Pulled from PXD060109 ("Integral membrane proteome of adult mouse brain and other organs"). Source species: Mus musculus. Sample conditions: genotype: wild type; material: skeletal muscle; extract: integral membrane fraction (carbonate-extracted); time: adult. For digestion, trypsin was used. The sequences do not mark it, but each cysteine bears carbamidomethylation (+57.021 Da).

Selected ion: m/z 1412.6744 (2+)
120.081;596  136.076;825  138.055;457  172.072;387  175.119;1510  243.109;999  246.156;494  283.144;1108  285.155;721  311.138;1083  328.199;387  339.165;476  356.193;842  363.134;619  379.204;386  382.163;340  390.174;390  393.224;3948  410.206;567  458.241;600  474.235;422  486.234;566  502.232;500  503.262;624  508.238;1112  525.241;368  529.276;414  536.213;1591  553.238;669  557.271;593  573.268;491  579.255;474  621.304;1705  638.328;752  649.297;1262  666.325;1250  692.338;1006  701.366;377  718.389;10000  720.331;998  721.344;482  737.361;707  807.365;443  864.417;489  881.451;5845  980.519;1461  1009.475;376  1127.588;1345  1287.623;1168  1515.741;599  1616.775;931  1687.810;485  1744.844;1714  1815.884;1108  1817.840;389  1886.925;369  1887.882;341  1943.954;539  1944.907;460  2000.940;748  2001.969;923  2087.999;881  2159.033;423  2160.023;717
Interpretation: YFAGNLASGGAAGATS[+27.9949]LCFVYPLDFAR
Reliability: probable
Modified residues: formylation on S16 | Molecular formula: C129H186N32O38S | Calculated mass: 2823.3327 Da | Precursor mass error: +0.6 ppm | Explained intensity: 78% | Bonds covered: 20 of 26 | Observed mass: 2823.334 Da | Order taken from the database: Y1-F2, A3-N5, S16-L17, P22-D24
Annotated peaks: 175.12 (y1+) | 246.16 (y2+) | 393.22 (y3+) | 718.39 (y6+) | 881.45 (y7+) | 980.52 (y8+) | 1127.59 (y9+) | 1287.62 (y10+) | 1515.74 (y12+) | 1616.78 (y13+) | 1687.81 (y14+) | 1744.84 (y15+) | 1815.88 (y16+) | 1886.93 (y17+) | 1943.95 (y18+) | 2000.94 (y19+) | 2088.00 (y20+) | 2159.03 (y21+) | 311.14 (b2+) | 553.24 (b5+) | 666.33 (b6+) | 737.36 (b7+) | 1009.48 (b11+) | 701.37 (y6-NH3+) | 864.42 (y7-NH3+) | 536.21 (b5-NH3+) | 649.30 (b6-NH3+) | 720.33 (b7-NH3+) | 807.37 (b8-NH3+) | 283.14 (a2+) | 638.33 (a6+) | 172.07 (internal-GN) | 243.11 (internal-AGN) | 285.16 (internal-GNL) | 356.19 (internal-AGNL) | 410.21 (internal-FVY) | 120.08 (F immonium) | 136.08 (Y immonium) | 2160.02 (y21+ isotope)